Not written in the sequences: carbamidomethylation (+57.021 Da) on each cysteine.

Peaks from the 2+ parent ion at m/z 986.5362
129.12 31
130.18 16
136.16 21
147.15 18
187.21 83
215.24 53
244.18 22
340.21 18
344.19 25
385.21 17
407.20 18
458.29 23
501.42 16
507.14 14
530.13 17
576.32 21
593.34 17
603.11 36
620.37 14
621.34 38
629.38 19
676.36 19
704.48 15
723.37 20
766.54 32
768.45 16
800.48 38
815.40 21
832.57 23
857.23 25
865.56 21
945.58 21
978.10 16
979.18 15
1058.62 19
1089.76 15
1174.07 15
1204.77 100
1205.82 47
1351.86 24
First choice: TLENYFPNKVHQQLIK, probability 99%
Mods: none
Theoretical neutral mass: 1971.0578 Da
Error: +0.0 ppm
Intensity explained: 68%
Backbone bonds with an ion: 12 of 15
Organism: Mycolicibacterium smegmatis
Observed mass: 1971.058 Da
Assignments:
129.12 31 y1-18
130.18 16 n/a
136.16 21 Imm-Y
147.15 18 y1
187.21 83 a2
215.24 53 b2
244.18 22 n/a
340.21 18 n/a
344.19 25 b3
385.21 17 n/a
407.20 18 n/a
458.29 23 b4
501.42 16 y4
507.14 14 n/a
530.13 17 n/a
576.32 21 n/a
593.34 17 a5
603.11 36 y10^2+
620.37 14 n/a
621.34 38 b5
629.38 19 y5
676.36 19 y11^2+
704.48 15 n/a
723.37 20 n/a
766.54 32 y6
768.45 16 b6
800.48 38 b13^2+
815.40 21 n/a
832.57 23 n/a
857.23 25 b14^2+
865.56 21 y7
945.58 21 n/a
978.10 16 n/a
979.18 15 n/a
1058.62 19 n/a
1089.76 15 n/a
1174.07 15 n/a
1204.77 100 y10
1205.82 47 y10 isotope
1351.86 24 y11

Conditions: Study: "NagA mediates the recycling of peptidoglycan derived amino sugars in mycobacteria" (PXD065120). Sample source (organism): Mycolicibacterium smegmatis. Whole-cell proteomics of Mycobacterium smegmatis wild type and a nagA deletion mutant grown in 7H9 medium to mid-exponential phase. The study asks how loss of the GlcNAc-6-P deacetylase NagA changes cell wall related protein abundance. Experimental condition: material: whole cells; medium: Middlebrook 7H9; time: mid-exponential phase (OD600 0.8); genotype: wild type. Digestion protease: trypsin. Acquisition instrument: Orbitrap Fusion. Low-resolution MS/MS; allow 0.5 m/z on fragment masses.